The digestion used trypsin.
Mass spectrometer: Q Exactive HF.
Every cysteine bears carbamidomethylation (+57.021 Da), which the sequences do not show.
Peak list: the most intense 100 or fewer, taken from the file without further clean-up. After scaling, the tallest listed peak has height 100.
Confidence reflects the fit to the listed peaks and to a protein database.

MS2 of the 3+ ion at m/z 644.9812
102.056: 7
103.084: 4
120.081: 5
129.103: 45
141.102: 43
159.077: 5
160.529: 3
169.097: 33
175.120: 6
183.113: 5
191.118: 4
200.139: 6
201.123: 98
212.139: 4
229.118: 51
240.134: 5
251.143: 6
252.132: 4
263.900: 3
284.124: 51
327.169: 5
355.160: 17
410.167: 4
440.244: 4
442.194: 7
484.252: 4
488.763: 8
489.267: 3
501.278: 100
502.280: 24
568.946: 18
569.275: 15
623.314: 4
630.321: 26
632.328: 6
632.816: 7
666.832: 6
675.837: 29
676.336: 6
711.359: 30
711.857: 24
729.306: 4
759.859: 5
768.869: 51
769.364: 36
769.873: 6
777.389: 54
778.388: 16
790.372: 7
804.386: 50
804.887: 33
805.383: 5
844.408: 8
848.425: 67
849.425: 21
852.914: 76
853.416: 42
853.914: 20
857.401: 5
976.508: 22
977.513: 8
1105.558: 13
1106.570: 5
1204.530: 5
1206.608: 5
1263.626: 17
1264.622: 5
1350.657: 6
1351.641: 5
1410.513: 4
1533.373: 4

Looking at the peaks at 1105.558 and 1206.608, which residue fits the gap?
The gap amounts to 101.050; the matching residue is threonine (T) at residue mass 101.048.

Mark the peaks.
- 175.120: y1 +R
- 501.278: y5
- 251.143: y5^2+
- 630.321: y6 +E
- 777.389: y7 +F
- 848.425: y8 +A
- 488.763: y9^2+ +K
- 1105.558: y10 +E
- 1206.608: y11 +T
- 1263.626: y12 +G
- 632.328: y12^2+
- 1350.657: y13 +S
- 675.837: y13^2+
- 711.359: y14^2+ +A
- 768.869: y15^2+ +D
- 804.386: y16^2+ +A
- 852.914: y17^2+ +P
- 568.946: y17^3+
- 229.118: b2 +VE
- 484.252: y5-NH3
- 623.314: y12-H2O^2+
- 666.832: y13-H2O^2+
- 759.859: y15-H2O^2+
- 844.408: y17-NH3^2+
- 201.123: a2
- 141.102: PA-CO internal
- 159.077: AS internal
- 169.097: PA internal
- 200.139: KA internal
- 284.124: PAD internal
- 327.169: PATG internal
- 355.160: PADA internal
- 442.194: PADAS internal
- 102.056: immonium E
- 120.081: immonium F
- 489.267: y9^2+ isotope
- 502.280: y5 isotope
- 569.275: y17^3+ isotope
- 676.336: y13^2+ isotope
- 711.857: y14^2+ isotope
- 778.388: y7 isotope
- 804.887: y16^2+ isotope
- 805.383: y16^2+ 2nd isotope
- 849.425: y8 isotope
- 853.416: y17^2+ isotope
- 853.914: y17^2+ 2nd isotope
- 1106.570: y10 isotope
- 1264.622: y12 isotope

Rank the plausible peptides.
  VEPADASGTEKAFEPATGR, secure, 99%